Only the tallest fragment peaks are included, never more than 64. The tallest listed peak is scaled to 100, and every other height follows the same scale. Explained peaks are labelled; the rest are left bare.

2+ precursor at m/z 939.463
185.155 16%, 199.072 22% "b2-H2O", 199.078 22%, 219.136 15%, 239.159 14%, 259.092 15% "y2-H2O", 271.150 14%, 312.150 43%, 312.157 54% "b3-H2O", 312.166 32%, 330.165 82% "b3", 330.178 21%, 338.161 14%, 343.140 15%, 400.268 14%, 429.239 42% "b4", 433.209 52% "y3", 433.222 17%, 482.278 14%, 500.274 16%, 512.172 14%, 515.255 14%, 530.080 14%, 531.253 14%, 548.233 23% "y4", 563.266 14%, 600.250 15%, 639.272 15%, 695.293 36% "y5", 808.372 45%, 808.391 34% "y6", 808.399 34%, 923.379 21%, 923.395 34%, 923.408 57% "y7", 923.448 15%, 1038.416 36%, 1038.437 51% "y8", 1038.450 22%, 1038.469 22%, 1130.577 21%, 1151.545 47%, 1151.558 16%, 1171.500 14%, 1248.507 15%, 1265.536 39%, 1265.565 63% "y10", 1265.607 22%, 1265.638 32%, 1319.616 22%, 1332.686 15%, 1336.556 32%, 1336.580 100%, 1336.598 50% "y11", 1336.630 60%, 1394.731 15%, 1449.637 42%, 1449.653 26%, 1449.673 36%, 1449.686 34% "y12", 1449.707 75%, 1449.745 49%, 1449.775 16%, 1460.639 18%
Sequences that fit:
#1 DTLVLANIDDLFDREE	0.99
Modified residues: none | Chemical formula: C81H128N20O31 | Calculated mass: 1876.9054 Da | Share of listed intensity explained: 32% | Cleavages seen: 10 of 15 | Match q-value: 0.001 | Measured neutral mass: 1876.911 Da | Order taken from the database: D1-L3, N7-I8, R14-E16

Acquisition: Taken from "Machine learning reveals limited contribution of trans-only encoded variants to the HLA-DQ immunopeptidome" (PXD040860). The sample analysed here came from Homo sapiens. Sample details: run type: fraction series; strain: IHW09063; material: HLA-homozygous B lymphoblastoid cells; medium: RPMI with 15% fetal bovine serum and sodium pyruvate; extract: HLA-DQ-bound peptides (SPVL3 antibody affinity eluate); fraction: RP-HPLC fraction 26. Digestion: none; peptides measured without protease treatment. The measurements were made on TripleTOF 5600.